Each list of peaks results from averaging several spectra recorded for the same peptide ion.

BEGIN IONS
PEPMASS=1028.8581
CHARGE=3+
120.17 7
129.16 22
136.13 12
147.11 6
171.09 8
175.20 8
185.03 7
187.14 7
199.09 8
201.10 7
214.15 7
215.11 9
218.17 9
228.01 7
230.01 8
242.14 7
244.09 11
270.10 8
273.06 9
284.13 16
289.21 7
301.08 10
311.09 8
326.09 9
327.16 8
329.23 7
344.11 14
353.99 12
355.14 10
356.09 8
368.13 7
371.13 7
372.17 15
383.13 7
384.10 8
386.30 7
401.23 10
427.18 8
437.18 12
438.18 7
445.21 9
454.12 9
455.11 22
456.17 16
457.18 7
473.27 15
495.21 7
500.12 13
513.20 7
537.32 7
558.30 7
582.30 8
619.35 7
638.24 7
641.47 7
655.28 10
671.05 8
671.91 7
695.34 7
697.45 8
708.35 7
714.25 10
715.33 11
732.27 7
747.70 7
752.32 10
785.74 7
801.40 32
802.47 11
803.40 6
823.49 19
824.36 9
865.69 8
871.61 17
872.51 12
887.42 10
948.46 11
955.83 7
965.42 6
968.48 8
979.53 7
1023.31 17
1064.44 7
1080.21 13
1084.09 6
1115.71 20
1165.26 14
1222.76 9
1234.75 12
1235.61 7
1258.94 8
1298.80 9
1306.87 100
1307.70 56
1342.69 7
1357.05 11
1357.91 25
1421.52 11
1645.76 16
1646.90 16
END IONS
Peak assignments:
147.11,y1
218.17,y2
289.21,y3
801.40,y8
401.23,y8^2
872.51,y9
1645.76,y16
823.49,y16^2
887.42,y17^2
979.53,y19^2
1080.21,y21^2
1115.71,y22^2
1165.26,y23^2
1222.76,y24^2
1306.87,y26^2
871.61,y26^3
1357.05,y27^2
1421.52,y29^2
244.09,b3
301.08,b4
372.17,b5
473.27,b6
1234.75,b26^2
201.10,y2-NH3
455.11,b6-H2O
445.21,a6
120.17,Imm-F
802.47,y8 isotope
1646.90,y16 isotope
Putative peptide: SGVGATPADVASNALKPGTNFEQAPSNTLAAK
Confidence: 99%
Explained intensity: 40% | Bond coverage: 17 of 31 | Order not fixed by the main ion series: S1-V3, P7-A8, S12-N13, A14-L15, P17-Q23, P25-S26, N27-L29

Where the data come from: Sample: Zea mays. Fragmentation type: HCD. Low-resolution MS/MS; allow 0.5 m/z on fragment masses.